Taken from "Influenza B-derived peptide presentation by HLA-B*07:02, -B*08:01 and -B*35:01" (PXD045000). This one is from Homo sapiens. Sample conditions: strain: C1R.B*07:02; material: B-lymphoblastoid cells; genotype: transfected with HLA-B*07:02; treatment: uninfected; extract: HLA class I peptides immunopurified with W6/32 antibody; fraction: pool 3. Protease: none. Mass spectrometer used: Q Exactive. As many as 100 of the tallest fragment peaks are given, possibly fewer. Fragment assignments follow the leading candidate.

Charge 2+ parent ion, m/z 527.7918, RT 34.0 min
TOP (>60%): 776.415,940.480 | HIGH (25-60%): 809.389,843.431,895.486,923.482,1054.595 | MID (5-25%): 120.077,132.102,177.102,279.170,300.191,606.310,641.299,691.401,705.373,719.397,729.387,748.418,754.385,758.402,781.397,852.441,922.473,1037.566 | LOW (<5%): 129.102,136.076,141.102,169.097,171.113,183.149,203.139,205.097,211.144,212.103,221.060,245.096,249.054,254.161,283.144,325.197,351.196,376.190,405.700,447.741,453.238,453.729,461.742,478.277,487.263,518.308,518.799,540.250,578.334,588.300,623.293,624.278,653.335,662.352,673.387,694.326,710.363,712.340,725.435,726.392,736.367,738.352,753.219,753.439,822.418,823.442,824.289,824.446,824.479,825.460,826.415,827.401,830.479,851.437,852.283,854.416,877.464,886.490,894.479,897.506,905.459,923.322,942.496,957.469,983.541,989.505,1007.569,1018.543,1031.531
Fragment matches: y1 132.102 | a2 141.102 | b2 169.097 | y2 279.170 | b3 325.197 | b7-H2O²⁺ 351.196 | b9-H2O²⁺ 453.238 | b9-NH3²⁺ 453.729 | b6-H2O 588.300 | b6 606.310 | a7 691.401 | b7 719.397 | a8 748.418 | b8-H2O 758.402 | b8 776.415 | y8 886.490 | a9 895.486 | b9 923.482 | y9 983.541
First choice: APRHGSLGFL, 99%
Theoretical neutral mass: 1053.5720 Da | Error: -2.8 ppm | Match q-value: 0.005 | Protein: Large ribosomal subunit protein uL3 (RPL3, P39023) | Protein positions: 8-17 | Measured neutral mass: 1053.569 Da